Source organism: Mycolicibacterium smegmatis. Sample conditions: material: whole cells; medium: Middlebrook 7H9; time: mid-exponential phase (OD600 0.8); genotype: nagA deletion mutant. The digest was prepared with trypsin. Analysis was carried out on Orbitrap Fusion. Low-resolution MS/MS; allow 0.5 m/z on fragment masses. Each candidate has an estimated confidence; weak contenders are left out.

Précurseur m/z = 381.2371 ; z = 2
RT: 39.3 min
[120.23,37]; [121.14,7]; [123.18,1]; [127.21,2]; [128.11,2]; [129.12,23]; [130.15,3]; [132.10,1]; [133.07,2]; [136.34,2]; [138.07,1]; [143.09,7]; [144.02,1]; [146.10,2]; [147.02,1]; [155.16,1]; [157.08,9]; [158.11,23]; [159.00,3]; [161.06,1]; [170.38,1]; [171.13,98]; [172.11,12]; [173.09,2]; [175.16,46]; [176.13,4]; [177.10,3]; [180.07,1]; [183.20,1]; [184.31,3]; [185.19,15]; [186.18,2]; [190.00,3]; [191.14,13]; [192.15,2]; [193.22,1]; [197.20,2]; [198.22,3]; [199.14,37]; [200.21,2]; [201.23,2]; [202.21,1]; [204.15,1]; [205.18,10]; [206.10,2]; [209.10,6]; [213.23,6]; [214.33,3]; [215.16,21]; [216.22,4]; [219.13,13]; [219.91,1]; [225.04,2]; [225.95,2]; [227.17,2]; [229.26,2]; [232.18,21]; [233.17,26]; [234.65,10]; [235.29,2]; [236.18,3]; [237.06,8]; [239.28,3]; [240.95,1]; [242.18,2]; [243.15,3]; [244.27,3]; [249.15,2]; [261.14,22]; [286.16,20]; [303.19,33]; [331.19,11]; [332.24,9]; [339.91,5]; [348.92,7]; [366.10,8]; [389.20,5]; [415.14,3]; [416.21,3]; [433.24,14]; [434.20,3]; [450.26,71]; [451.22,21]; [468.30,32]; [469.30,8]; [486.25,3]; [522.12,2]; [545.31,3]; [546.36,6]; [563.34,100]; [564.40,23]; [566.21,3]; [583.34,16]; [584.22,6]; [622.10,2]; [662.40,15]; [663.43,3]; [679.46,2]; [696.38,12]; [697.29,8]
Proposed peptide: VVIFAGR
Posterior probability: 0.99
Modifications: none
Elemental formula: C36H60N10O8
Calculated monoisotopic mass: 760.4596 Da
Share of listed intensity explained: 59%
Protein: Glycerate kinase (MSMEG_2528, A0QVC7)
Taxon: Mycolicibacterium smegmatis
Peak labels:
m/z 120.23: imm F
m/z 157.08: y1-H2O
m/z 158.11: y1-NH3
m/z 171.13: a2
m/z 175.16: y1
m/z 199.14: b2
m/z 215.16: y2-NH3
m/z 232.18: y2
m/z 286.16: y3-NH3
m/z 303.19: y3
m/z 433.24: y4-NH3
m/z 434.20: y4-NH3 isotope
m/z 450.26: y4
m/z 451.22: y4 isotope
m/z 545.31: y5-H2O
m/z 546.36: y5-NH3
m/z 563.34: y5
m/z 564.40: y5 isotope
m/z 662.40: y6
m/z 663.43: y6 isotope